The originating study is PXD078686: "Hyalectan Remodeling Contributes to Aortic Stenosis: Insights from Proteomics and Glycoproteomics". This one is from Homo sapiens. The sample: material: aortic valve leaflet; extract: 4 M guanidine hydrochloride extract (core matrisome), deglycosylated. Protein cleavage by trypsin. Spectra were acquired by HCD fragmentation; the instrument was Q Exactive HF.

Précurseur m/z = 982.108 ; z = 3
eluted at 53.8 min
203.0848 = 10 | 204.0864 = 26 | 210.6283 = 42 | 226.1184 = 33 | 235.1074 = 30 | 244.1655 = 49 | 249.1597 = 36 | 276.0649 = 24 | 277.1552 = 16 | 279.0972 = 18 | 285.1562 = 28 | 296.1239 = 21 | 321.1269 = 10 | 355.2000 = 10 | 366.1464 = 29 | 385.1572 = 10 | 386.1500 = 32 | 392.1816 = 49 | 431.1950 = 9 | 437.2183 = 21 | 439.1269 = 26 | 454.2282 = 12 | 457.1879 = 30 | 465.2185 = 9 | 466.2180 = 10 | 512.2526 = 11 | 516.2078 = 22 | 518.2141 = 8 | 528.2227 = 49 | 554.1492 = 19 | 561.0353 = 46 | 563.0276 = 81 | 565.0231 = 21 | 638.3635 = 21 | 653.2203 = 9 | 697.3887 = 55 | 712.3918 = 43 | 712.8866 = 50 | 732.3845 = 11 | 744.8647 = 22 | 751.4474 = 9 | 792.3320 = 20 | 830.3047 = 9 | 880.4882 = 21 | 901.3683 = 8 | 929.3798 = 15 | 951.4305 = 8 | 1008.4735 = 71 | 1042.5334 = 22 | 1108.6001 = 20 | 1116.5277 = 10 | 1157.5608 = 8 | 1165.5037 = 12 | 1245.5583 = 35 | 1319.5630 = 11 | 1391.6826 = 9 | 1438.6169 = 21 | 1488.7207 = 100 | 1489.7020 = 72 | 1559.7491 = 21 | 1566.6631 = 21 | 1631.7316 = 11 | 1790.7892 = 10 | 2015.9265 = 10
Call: LYDYC(+57.02)DVPQC(+57.02)AAPSFDC(+57.02)GKPQVEPK
Assignment confidence: 0.99
Explained intensity: 41%
From protein: Plasminogen (PLG, P00747)
Residues: 551-575
Measured neutral mass: 2943.302 Da
Ion assignments: 244.1655 [y2], 249.1597 [a2], 277.1552 [b2], 355.2000 [y3-18], 386.1500 [int(PQC(+57.02))], 392.1816 [b3], 439.1269 [int(DYC(+57.02))], 454.2282 [int(PQVE)], 457.1879 [int(PQC(+57.02)A)], 528.2227 [int(PQC(+57.02)AA)], 697.3887 [y6], 744.8647 [y13^2], 830.3047 [b6], 929.3798 [b7], 951.4305 [y17-17^2], 1008.4735 [y18^2], 1042.5334 [y9], 1157.5608 [y10], 1391.6826 [y12], 1488.7207 [y13], 1559.7491 [y14], 2015.9265 [y18]